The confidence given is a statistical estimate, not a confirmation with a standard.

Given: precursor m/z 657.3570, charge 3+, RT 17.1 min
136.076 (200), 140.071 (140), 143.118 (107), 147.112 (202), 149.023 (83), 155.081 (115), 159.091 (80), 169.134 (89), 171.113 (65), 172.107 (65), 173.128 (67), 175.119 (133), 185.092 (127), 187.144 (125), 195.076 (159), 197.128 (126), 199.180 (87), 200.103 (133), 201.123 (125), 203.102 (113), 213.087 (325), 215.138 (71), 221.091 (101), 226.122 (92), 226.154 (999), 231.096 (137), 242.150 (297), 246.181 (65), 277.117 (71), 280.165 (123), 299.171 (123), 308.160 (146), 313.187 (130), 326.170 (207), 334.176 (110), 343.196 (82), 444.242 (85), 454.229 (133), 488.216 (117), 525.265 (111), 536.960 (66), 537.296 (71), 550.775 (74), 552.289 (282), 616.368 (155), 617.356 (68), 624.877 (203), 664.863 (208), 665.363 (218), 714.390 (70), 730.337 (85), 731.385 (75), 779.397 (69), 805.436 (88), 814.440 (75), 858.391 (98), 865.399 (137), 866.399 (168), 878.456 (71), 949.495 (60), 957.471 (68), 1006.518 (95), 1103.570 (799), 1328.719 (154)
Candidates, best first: {"ETLQAVPKPGAFDLEQVK": "99%"}
Mods: none; Chemical formula: C89H144N22O28; Theoretical neutral mass: 1969.0520 Da; Precursor error: -1.5 ppm; Intensity explained: 43%; Bond coverage: 11 of 17; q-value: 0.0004; From protein: DNA-directed RNA polymerase, mitochondrial (POLRMT, O00411); Location: 1206-1223; Organism: Homo sapiens; Precursor neutral mass: 1969.049 Da; Residues whose order the peaks leave open: E1-T2, L3-A5, P7-K8, L14-Q16
Matched peaks: 1103.570 -> y_10 | 213.087 -> b_2-H2O | 552.289 -> y_10 2+ | 665.363 -> y_12 2+ M+1 | 664.863 -> y_12 2+ | 326.170 -> b_3-H2O | 147.112 -> y_1 | 616.368 -> y_5 | 1328.719 -> y_12 | 231.096 -> b_2 | 454.229 -> b_4-H2O | 313.187 -> LQA internal | 299.171 -> QAV internal | 488.216 -> PGAFD internal | 203.102 -> a_2 | 525.265 -> b_5-H2O | 1006.518 -> y_9 | 805.436 -> y_15-NH3 2+ | 343.196 -> TLQ internal | 731.385 -> y_6 | 878.456 -> y_7 | 714.390 -> y_13 2+ | 246.181 -> y_2 | 949.495 -> y_8

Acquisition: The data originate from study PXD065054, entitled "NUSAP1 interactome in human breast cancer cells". Sample source (organism): Homo sapiens. Conditions of this sample: strain: MDA-MB-231; material: cell lysate; genotype: stable Flag-NUSAP1 expression; health: triple-negative breast cancer; treatment: MG132; dose: 10 µM; time: 6 h; extract: anti-Flag immunoprecipitation. The enzyme used for digestion was trypsin. Instrument: Q Exactive HF; fragmentation: HCD.